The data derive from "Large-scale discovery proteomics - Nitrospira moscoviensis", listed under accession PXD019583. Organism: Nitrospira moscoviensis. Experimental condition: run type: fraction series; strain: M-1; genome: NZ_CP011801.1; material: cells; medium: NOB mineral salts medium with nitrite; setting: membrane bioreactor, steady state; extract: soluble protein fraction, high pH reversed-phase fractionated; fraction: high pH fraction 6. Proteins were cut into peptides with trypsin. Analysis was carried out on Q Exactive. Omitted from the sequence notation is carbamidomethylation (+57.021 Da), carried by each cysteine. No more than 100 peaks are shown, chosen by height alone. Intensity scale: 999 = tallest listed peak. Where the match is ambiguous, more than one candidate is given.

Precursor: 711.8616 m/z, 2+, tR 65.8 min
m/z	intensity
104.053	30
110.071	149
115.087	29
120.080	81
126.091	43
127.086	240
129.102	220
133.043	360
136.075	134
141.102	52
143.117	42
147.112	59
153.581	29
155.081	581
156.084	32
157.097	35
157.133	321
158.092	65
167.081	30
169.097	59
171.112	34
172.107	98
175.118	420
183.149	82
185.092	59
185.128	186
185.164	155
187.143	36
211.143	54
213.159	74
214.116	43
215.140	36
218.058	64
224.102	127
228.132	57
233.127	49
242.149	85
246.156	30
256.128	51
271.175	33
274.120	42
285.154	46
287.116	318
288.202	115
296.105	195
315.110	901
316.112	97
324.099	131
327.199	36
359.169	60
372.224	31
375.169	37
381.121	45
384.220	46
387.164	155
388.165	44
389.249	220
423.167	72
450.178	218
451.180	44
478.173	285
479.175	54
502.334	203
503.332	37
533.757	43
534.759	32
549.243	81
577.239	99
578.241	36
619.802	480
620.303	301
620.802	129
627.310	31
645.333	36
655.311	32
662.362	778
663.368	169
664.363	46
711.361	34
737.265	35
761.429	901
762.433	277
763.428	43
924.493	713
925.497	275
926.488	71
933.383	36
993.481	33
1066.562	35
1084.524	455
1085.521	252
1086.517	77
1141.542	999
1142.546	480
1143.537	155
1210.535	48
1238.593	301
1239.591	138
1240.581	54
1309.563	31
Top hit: LAPGCYVCLTIR
Confidence: secure
Formula: C62H103N17O17S2; Error: -5.1 ppm; Share of listed intensity explained: 77%; Backbone bonds with an ion: 10 of 11
Explained peaks: 175.118 [y1], 288.202 [y2], 389.249 [y3], 502.334 [y4], 662.362 [y5], 761.429 [y6], 924.493 [y7], 1084.524 [y8], 1141.542 [y9], 1238.593 [y10], 619.802 [y10^2], 185.128 [b2], 158.092 [y1-NH3], 271.175 [y2-NH3], 372.224 [y3-NH3], 645.333 [y5-NH3], 533.757 [y8-H2O^2], 157.133 [a2], 127.086 [internal PG-CO], 141.102 [internal AP-CO], 155.081 [internal PG], 169.097 [internal AP], 187.143 [internal LT-CO], 215.140 [internal LT], 218.058 [internal GC], 274.120 [internal CL], 296.105 [internal CY-CO], 315.110 [internal PGC], 324.099 [internal CY], 375.169 [internal CLT], 381.121 [internal GCY], 423.167 [internal CYV], 478.173 [internal PGCY], 577.239 [internal PGCYV], 133.043 [imm C(cam)], 136.075 [imm Y], 156.084 [internal PG M+1], 316.112 [internal PGC M+1], 479.175 [internal PGCY M+1], 578.241 [internal PGCYV M+1], 620.303 [y10^2 M+1], 620.802 [y10^2 M+2], 663.368 [y5 M+1], 762.433 [y6 M+1], 925.497 [y7 M+1], 1085.521 [y8 M+1], 1086.517 [y8 M+2], 1142.546 [y9 M+1], 1239.591 [y10 M+1]